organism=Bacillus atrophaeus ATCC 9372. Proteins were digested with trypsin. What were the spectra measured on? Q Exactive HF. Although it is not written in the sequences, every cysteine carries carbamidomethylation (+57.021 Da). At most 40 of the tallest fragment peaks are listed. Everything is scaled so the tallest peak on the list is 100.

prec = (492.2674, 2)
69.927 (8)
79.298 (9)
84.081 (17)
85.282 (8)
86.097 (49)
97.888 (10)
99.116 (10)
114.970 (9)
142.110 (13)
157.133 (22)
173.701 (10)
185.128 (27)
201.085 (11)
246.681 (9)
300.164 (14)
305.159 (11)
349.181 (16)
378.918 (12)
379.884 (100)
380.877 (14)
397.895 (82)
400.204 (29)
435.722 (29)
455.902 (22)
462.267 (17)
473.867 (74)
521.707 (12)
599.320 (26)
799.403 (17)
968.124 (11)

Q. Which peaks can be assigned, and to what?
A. y_3+ +SSR (349.181); y_4+ +L (462.267); y_5+ +H (599.320); y_5++ (300.164); y_7+ +AE (799.403); y_7++ (400.204); y_8++ +A (435.722); b_2+ +LA (185.128); a_2+ (157.133); Imm-L/I (86.097)

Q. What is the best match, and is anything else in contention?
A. LAAEHLSSR
Probability correct: 0.99
Other possibilities: none

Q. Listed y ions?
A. y3, y4, y5, y7 and y8.

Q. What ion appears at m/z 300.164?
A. mz=300.164; ion=y_5++; description=the last 5 residues (HLSSR), charge 2+